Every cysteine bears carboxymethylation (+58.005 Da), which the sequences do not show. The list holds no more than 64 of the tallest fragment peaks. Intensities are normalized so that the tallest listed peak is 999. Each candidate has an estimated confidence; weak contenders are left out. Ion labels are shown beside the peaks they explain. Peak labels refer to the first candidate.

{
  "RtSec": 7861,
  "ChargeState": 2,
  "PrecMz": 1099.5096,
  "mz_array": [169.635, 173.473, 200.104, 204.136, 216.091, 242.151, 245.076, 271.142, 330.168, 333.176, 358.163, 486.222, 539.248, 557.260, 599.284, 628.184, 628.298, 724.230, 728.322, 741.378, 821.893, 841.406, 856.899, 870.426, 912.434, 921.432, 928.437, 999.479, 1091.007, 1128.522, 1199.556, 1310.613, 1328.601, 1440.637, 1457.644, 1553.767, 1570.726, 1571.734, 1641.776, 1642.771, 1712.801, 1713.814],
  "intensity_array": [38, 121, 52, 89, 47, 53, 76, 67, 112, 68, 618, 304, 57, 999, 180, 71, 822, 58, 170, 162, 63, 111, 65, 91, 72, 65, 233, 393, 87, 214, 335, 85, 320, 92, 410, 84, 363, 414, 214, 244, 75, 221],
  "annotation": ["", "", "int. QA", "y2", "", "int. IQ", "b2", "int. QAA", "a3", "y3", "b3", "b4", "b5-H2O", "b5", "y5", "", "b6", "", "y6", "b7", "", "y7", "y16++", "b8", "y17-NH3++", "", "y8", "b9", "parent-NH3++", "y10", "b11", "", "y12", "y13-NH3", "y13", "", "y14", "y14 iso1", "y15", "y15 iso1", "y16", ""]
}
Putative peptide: (fo)-SEIQAALEEAEASLEHEEGK
Confidence: toss-up, 45%
Alternatives: (fo)-SELQAALEEAEASLEHEEGK [toss-up, 45%]
Observed mass: 2197.005 Da

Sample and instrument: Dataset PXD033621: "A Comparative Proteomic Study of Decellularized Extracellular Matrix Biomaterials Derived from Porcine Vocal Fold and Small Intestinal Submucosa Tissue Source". Taxon: Sus scrofa. Sample details: material: vocal fold; treatment: decellularized. Enzymatic digestion was performed using trypsin. For these measurements the instrument was Orbitrap Fusion.